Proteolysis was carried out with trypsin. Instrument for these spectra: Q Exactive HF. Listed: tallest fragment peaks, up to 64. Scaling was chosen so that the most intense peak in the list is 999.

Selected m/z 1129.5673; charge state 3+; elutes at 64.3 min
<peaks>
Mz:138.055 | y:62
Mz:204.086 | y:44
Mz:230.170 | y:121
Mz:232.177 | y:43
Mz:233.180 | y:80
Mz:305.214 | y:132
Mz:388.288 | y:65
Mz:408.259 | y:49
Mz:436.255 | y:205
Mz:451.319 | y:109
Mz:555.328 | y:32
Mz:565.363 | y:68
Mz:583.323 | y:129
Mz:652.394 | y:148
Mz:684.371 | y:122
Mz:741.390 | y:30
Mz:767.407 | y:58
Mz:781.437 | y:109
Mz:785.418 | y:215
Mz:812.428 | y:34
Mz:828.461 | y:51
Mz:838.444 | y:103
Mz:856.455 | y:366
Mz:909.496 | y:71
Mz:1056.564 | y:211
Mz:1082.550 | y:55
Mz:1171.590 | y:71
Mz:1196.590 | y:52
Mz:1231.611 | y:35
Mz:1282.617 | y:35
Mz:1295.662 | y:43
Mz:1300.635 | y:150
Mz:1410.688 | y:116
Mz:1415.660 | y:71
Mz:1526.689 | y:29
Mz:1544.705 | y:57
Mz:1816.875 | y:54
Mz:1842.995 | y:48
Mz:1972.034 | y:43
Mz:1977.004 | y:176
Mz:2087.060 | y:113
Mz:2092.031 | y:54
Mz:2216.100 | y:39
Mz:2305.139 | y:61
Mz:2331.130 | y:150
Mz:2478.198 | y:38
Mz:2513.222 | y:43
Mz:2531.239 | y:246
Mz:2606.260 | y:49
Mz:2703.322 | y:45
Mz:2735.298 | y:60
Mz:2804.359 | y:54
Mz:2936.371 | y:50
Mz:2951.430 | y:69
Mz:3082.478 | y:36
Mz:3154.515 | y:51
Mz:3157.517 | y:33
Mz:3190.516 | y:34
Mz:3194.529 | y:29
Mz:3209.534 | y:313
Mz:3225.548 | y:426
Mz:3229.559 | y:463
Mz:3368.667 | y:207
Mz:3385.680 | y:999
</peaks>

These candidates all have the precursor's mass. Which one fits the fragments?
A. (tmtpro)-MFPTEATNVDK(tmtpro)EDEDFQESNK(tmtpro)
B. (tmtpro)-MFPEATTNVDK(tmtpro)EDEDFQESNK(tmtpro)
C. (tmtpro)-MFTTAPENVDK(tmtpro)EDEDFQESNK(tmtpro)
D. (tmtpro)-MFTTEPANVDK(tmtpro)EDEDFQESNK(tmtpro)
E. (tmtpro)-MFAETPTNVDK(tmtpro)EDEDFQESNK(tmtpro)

Candidate C. Number of matched b and y ions: 30 for A, 30 for B, 35 for C, 33 for D and 30 for E.

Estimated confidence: high
Ions assigned:
305.214: cleaved tag
408.259: a1
436.255: b1
451.319: y1
555.328: a2
565.363: y2
583.323: b2
652.394: y3
684.371: b3
767.407: b4-H2O
781.437: y4
785.418: b4
828.461: a5
838.444: b5-H2O
856.455: b5
909.496: y5
1056.564: y6
1082.550: b7
1171.590: y7
1196.590: b8
1282.617: y8-H2O
1295.662: b9
1300.635: y8
1410.688: b10
1415.660: y9
1526.689: y10-H2O
1544.705: y10
1842.995: b11
1972.034: b12
1977.004: y11
2087.060: b13
2092.031: y12
2216.100: b14
2305.139: y14
2331.130: b15
2478.198: b16
2513.222: y16-H2O
2531.239: y16
2606.260: b17
2703.322: y18
2735.298: b18
2804.359: y19
2936.371: b20
2951.430: y20